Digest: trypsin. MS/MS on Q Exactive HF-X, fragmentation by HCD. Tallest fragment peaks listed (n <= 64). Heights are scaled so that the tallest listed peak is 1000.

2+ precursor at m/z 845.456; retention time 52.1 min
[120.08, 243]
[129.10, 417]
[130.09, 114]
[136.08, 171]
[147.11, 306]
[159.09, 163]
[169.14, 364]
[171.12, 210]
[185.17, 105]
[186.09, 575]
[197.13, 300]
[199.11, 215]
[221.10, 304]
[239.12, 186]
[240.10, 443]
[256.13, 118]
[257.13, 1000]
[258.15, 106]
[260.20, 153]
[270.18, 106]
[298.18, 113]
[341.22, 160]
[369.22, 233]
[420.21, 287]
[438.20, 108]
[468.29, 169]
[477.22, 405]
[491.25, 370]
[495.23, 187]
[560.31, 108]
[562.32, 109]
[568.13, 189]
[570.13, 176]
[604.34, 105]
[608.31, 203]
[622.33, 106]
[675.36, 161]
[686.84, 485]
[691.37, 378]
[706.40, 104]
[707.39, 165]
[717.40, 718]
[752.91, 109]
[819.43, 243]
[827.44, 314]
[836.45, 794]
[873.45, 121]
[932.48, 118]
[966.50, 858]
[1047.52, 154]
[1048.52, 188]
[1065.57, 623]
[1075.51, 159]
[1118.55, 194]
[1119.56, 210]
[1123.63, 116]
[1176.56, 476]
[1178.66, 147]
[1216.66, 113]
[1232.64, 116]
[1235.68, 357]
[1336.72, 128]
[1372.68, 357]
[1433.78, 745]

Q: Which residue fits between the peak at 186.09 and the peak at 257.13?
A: Spacing 71.04 -> alanine (A), residue mass 71.04.

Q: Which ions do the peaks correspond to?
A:
120.08: immonium F
129.10: y(1)-H2O
130.09: y(1)-NH3
147.11: y(1)
171.12: int GL
186.09: b(2)
199.11: int PT
239.12: b(3)-H2O
240.10: b(3)-NH3
256.13: int PTG
257.13: b(3)
258.15: y(2)-H2O
270.18: int GLV
369.22: int PTGL
420.21: y(4)
438.20: b(5)-NH3
468.29: int PTGLV
491.25: y(5)
495.23: b(6)-NH3
604.34: y(6)
608.31: b(7)-NH3
691.37: y(7)
706.40: b(8)-H2O
707.39: b(8)-NH3
717.40: y(14)^2+
752.91: y(15)^2+
819.43: y(8)
836.45: parent-H2O^2+
966.50: y(9)
1065.57: y(10)
1178.66: y(11)
1235.68: y(12)
1336.72: y(13)
1433.78: y(14)

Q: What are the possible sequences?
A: QGAPTGLVFQSIAGSEK 0.99

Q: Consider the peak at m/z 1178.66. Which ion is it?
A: m/z 1178.66 is labelled y(11), which refers to the last 11 residues (LVFQSIAGSEK), charge 1+.

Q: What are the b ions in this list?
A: b2 and b3.

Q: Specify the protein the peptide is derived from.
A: Ethanolamine ammonia-lyase large subunit (eutB, A0AAW9JR96, Carnobacterium maltaromaticum), residues 237 to 253 (shared; other genes: 1).

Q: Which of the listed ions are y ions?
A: y1, y4, y5, y6, y7, y8, y9, y10, y11, y12, y13, y14 and y15.